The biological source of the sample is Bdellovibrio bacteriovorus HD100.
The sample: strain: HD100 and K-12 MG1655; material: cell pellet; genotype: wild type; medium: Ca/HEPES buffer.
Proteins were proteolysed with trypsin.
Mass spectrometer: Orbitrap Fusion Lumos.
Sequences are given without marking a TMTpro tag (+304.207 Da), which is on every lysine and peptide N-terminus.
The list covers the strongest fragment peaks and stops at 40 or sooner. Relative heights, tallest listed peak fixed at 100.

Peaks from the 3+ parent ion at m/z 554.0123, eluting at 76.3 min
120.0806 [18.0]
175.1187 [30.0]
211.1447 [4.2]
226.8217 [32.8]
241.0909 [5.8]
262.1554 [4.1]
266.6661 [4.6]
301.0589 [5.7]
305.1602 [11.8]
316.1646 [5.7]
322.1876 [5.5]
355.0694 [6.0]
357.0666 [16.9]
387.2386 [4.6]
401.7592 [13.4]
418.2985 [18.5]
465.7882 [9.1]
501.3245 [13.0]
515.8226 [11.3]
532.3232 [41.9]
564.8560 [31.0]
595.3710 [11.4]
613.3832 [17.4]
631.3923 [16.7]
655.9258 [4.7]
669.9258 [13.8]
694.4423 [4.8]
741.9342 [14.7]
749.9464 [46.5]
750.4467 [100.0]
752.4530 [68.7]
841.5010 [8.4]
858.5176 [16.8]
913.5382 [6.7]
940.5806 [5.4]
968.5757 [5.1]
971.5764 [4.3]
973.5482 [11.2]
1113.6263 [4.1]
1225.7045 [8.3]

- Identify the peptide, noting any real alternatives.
    IIRDQVVPLFR	0.99

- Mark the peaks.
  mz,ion
532.3232,y4
564.8560,b7(2+)
175.1187,y1
418.2985,b1
120.0806,immonium F
613.3832,b8(2+)
858.5176,y7
631.3923,y5
669.9258,b9(2+)
401.7592,b4(2+)
305.1602,y2-17
973.5482,y8
465.7882,b5(2+)
841.5010,y7-17
1225.7045,y10-17
913.5382,b5-17
322.1876,y2
266.6661,y4(2+)
211.1447,internal PL

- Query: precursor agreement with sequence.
  The m/z should be 554.0125 in theory, so the error is -0.3 ppm.